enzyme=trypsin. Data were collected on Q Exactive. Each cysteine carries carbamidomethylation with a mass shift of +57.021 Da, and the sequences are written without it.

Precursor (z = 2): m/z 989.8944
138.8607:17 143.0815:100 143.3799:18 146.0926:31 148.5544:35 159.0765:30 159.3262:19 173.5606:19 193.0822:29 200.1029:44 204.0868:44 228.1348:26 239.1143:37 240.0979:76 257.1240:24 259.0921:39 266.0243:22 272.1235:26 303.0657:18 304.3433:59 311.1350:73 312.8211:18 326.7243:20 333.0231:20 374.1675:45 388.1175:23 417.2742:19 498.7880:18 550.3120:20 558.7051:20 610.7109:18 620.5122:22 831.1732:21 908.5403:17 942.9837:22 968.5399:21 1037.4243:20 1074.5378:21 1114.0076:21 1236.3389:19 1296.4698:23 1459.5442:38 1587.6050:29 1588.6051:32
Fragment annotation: y_2 +SS at 193.08, b_2 +AA at 143.08, b_3 +E at 272.12, b_10^2+ at 558.71, b_13 +DEV at 1459.54, b_14 +Q at 1587.61, y_4-18 at 374.17, b_14 M+1 at 1588.61
Proposed sequence: AAEEMM[+15.9949]NDAHDEVQQASS
P(correct): 0.60
Other contenders: AAEEM[+15.9949]MNDAHDEVQQASS, probability 0.30
Neutral mass: 1977.774 Da